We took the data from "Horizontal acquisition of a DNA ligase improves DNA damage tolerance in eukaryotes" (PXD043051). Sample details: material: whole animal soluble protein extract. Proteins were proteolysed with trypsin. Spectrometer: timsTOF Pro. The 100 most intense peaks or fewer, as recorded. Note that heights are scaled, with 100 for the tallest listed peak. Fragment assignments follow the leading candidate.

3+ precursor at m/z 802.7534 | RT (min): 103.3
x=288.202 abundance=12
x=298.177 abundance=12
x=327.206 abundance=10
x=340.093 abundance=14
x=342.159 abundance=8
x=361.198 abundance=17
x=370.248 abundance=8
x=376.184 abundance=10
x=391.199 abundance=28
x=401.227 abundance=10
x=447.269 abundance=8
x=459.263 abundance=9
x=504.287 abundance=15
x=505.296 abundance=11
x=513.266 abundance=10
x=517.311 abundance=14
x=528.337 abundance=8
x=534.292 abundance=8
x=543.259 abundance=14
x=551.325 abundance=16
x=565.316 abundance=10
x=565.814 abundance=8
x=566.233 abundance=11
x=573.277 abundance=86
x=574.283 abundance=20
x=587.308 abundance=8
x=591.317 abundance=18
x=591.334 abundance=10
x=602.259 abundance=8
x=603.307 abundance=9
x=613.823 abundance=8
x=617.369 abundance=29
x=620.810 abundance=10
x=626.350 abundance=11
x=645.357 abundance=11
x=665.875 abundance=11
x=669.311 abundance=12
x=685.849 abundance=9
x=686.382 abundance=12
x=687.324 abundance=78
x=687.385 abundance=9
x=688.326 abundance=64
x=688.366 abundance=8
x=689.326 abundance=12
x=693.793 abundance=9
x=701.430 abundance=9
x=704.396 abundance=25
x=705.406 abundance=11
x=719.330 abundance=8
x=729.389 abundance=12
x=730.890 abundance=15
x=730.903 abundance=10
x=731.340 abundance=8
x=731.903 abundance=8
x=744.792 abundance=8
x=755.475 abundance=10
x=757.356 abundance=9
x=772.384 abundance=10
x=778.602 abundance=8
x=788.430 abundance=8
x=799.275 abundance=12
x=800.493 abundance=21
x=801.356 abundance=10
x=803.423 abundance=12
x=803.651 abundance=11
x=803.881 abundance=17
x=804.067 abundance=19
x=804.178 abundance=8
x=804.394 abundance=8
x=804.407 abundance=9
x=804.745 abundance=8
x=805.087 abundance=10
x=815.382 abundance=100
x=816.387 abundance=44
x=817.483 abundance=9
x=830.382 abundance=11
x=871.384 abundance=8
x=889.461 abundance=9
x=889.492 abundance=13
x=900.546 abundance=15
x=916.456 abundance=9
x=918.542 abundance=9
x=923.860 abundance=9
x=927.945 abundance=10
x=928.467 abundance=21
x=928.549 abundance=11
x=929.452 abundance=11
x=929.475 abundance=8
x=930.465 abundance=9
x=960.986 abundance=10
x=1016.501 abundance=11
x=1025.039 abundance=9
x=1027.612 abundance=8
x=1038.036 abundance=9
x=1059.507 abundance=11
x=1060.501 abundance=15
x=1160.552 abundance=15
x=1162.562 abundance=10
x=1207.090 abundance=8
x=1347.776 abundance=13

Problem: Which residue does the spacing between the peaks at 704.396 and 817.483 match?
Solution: Difference 113.087, in line with leucine or isoleucine (L/I) (residue mass 113.084).

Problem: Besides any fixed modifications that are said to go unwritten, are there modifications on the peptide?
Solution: None to report.

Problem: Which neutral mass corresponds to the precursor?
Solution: The value is 2405.238 Da, the product of (m/z − 1.00728) and 3.

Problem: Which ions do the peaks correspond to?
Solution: 361.198 [y2] | 573.277 [y4] | 687.324 [y5] | 815.382 [y6] | 928.467 [y7] | 1059.507 [y8] | 1160.552 [y9] | 591.317 [b5] | 704.396 [b6] | 817.483 [b7] | 918.542 [b8] | 1347.776 [b12] | 669.311 [y5-H2O] | 1038.036 [y17-H2O^2] | 686.382 [b6-H2O] | 327.206 [int. VLN] | 391.199 [int. LNY] | 504.287 [int. LNYI] | 574.283 [y4 M+1] | 687.385 [b6-H2O M+1] | 688.326 [y5 M+1] | 689.326 [y5 M+2] | 816.387 [y6 M+1] | 929.475 [y7 M+1] | 1060.501 [y8 M+1]

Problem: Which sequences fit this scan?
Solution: TVLNYILTTVQTMLQNPDWR 0.99

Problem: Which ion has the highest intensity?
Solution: The peak at m/z 815.382 comes from y6, that is, the last 6 residues (QNPDWR), charge 1+.

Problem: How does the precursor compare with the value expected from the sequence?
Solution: Using the theoretical m/z of 802.7544, one obtains an error of -1.2 ppm.

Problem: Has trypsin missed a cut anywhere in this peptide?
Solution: No missed cleavages.